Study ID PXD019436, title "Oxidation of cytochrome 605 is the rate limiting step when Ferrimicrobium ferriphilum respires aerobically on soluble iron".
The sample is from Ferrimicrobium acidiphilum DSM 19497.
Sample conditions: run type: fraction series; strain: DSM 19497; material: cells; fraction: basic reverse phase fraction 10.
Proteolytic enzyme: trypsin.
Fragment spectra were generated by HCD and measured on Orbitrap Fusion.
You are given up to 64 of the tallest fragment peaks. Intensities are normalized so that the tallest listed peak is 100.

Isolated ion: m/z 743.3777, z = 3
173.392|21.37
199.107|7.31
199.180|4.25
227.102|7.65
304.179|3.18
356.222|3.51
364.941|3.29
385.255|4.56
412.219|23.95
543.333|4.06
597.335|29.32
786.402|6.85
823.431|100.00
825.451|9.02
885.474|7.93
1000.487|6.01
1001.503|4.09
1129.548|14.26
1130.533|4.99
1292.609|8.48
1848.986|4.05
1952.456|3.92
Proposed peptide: IIELMDAVDEYIPEPDRPL (99%)
Modifications: none; Formula: C100H158N22O33S; Precursor error: +1.4 ppm; Matched intensity: 77%; Cleavages seen: 8 of 18; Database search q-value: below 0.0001; From protein: Elongation factor Tu (tuf, A0A0D8FWX0); Residues: 190-208; Neutral mass: 2227.111 Da; Peptide ends: one end was not made by the enzyme; Residues whose order the peaks leave open: I1-E3, L4-A7, D9-E10, P13-E14, P15-D16, R17-L19
Fragment matches: y7 (823.431), y5 (597.335), y7++ (412.219), b10 (1129.548), b11 (1292.609), b8 (885.474), int(PE) (227.102), int(PE-CO) (199.107), b7 (786.402), y3 (385.255), a2 (199.180), b3 (356.222)